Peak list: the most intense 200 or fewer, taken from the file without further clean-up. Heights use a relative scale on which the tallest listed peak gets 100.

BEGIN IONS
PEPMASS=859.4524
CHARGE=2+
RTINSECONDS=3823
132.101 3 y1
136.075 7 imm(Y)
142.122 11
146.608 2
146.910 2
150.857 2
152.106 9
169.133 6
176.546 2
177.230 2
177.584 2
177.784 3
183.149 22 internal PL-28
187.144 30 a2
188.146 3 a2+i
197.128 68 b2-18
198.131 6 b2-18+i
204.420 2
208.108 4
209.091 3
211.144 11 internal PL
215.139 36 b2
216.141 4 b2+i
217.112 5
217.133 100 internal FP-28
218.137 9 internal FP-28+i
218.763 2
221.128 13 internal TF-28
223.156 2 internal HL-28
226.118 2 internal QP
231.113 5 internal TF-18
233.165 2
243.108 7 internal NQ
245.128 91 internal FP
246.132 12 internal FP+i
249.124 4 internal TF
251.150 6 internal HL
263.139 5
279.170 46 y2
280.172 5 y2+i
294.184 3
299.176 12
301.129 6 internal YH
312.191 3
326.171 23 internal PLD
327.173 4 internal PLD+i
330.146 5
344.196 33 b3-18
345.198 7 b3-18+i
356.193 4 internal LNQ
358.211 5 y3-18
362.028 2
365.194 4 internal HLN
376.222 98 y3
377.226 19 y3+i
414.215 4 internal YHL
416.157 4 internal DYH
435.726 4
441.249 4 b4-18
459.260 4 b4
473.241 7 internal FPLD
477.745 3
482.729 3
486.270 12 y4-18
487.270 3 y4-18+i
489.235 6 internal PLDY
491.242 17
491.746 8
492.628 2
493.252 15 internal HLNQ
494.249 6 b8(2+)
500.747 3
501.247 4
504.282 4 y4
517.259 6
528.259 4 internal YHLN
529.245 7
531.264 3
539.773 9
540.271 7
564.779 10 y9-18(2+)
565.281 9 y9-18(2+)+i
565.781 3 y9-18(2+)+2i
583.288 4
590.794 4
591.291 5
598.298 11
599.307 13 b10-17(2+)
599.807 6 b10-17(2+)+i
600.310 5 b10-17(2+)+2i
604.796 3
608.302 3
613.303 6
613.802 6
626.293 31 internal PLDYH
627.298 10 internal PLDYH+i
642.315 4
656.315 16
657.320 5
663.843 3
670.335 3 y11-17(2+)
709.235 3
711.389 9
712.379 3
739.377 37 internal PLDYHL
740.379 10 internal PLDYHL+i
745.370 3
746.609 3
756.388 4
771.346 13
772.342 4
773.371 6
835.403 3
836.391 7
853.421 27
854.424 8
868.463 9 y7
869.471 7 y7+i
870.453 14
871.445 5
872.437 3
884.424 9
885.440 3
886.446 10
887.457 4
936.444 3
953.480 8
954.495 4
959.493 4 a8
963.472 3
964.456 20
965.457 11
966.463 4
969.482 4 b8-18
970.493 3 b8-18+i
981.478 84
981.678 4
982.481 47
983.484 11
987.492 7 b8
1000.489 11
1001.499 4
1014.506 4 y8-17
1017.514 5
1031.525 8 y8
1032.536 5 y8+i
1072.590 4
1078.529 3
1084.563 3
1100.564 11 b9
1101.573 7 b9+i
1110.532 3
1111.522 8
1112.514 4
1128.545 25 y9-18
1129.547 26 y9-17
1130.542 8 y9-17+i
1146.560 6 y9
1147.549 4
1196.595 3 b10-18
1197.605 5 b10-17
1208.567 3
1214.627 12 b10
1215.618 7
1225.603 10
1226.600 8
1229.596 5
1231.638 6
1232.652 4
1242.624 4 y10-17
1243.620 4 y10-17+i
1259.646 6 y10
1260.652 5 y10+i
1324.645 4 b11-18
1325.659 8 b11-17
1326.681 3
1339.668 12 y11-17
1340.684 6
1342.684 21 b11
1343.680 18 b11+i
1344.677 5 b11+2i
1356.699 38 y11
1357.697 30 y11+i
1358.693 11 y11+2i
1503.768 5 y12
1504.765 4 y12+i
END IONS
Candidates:
1. LTFPLDYHLNQPFL, probability 0.65
2. LTFPLDYHLNQPFI, probability 0.30
Observed mass: 1716.890 Da

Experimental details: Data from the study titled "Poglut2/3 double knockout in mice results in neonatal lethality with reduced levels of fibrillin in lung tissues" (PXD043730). The sample is from Mus musculus. The digesting enzyme was trypsin. The measurements used Q Exactive as the mass spectrometer and HCD for fragmentation.